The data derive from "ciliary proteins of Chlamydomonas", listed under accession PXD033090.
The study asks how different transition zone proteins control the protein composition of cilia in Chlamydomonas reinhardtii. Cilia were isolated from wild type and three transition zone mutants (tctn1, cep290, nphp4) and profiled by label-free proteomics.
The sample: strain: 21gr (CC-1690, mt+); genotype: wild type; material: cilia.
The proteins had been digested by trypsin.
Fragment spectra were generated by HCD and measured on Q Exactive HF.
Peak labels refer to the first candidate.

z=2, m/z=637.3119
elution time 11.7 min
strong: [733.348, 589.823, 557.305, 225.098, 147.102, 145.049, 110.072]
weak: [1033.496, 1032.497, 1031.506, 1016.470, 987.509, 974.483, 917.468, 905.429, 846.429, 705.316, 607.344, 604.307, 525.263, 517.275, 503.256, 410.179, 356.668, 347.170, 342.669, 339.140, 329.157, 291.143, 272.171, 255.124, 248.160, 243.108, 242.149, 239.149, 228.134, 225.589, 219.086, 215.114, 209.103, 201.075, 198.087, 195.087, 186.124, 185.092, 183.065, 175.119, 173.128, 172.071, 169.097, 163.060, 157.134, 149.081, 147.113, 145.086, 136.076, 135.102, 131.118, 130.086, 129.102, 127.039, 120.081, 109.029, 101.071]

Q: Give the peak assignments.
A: 172.071 b3, 175.119 y1, 215.114 y2-NH3, 225.098 b4-H2O, 242.149 internal GAL, 243.108 b4, 339.140 b6-H2O, 410.179 b7-H2O, 517.275 y5, 604.307 y6, 733.348 y7, 846.429 y8, 917.468 y9, 974.483 y10, 1031.506 y11

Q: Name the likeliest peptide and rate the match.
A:
* GGGAGGALESPTSGR (high, 99%)

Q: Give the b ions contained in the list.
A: b3 and b4.

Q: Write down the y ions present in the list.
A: y1, y5, y6, y7, y8, y9, y10 and y11.

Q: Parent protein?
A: Uncharacterized protein (CHLRE_10g430650v5, A0A2K3D9U7), residues 573 to 587.

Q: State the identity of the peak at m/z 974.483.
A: m/z 974.483 is identified as y10, representing the last 10 residues (GALESPTSGR), charge 1+.